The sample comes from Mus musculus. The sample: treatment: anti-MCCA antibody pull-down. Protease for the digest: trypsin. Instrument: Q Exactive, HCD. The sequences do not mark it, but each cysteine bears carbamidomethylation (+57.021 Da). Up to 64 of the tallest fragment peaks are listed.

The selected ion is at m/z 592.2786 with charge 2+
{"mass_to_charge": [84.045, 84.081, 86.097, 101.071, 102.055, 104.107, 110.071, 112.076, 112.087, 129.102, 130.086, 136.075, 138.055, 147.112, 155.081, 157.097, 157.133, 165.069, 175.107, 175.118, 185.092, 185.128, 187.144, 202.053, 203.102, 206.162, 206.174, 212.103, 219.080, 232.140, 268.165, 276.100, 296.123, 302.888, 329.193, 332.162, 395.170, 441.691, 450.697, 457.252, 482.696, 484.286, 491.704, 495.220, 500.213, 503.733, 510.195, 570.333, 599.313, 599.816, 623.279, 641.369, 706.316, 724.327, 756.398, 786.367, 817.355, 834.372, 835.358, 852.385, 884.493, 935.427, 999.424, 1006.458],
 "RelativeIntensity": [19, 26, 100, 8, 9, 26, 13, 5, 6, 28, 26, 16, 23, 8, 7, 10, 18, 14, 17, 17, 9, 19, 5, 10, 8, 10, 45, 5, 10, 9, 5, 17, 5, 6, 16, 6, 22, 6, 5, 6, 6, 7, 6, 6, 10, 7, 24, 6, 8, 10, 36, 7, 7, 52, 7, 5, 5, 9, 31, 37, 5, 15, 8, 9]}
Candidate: IAM(+15.99)QTLDM(+31.99)GR - very likely, 90%
PTMs: oxidation on M3 and dioxidation on M8; Chemical formula: C46H82N14O18S2; Calculated mass: 1182.5373 Da; Bonds covered: 8 of 9; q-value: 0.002; Observed mass: 1182.543 Da; Order not fixed by the main ion series: I1-A2
Peak annotations:
86.10  imm L/I
724.33  y(6)
852.39  y(7)
623.28  y(5)
835.36  y(7)-NH3
510.20  y(4)
395.17  y(3)
84.05  imm Q-NH3
185.13  b(2)
157.13  a(2)
276.10  internal M(+15.99)Q
175.12  y(1)
935.43  y(8)-CH4SO
219.08  internal AM(+15.99)
500.21  y(8)^2
834.37  y(7)-H2O
1006.46  y(9)-CH4SO
232.14  y(2)
999.42  y(8)
101.07  imm Q
706.32  y(6)-H2O
332.16  b(3)
112.09  imm R-NH3
491.70  y(8)-NH3^2
268.17  b(3)-CH4SO